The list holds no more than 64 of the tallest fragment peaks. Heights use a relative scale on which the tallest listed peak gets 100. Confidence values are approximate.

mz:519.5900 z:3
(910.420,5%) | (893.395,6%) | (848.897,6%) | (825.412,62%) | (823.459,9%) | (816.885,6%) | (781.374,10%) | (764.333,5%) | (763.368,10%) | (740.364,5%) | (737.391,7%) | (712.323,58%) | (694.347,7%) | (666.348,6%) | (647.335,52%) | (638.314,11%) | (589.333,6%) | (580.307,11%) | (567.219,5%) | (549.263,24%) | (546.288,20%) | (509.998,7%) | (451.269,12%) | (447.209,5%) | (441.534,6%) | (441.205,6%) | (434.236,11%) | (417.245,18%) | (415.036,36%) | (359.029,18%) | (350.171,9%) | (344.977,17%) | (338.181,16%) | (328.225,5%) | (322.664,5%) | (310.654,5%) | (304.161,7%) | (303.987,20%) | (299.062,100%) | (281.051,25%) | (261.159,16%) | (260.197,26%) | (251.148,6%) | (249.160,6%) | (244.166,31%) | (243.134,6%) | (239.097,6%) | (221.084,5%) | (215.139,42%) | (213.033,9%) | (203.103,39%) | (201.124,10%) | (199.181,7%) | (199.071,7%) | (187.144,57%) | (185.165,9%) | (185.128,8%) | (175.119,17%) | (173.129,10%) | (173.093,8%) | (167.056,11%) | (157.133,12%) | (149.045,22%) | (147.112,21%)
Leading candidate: SLHIENSETELER
Certainty: near certain, 99%
Modified residues: none
Molecular formula: C64H105N19O26
Calculated mass: 1555.7478 Da
Precursor error: +0.2 ppm
Intensity explained: 21%
Observed mass: 1555.748 Da
Fragment matches: 173.13: a(2); 175.12: y(1); 201.12: b(2); 304.16: y(2); 338.18: b(3); 417.25: y(3); 447.21: b(8)-17^2; 451.27: b(4); 546.29: y(4); 580.31: b(5); 647.34: y(5); 694.35: b(6); 763.37: b(7)-18; 781.37: b(7); 893.40: b(8)-17; 910.42: b(8)

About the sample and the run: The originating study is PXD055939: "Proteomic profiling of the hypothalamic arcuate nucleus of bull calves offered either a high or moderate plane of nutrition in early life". Origin (species): Bos taurus. Peptides were produced with trypsin as the protease. MS2 spectra: HCD, acquired on Q Exactive HF.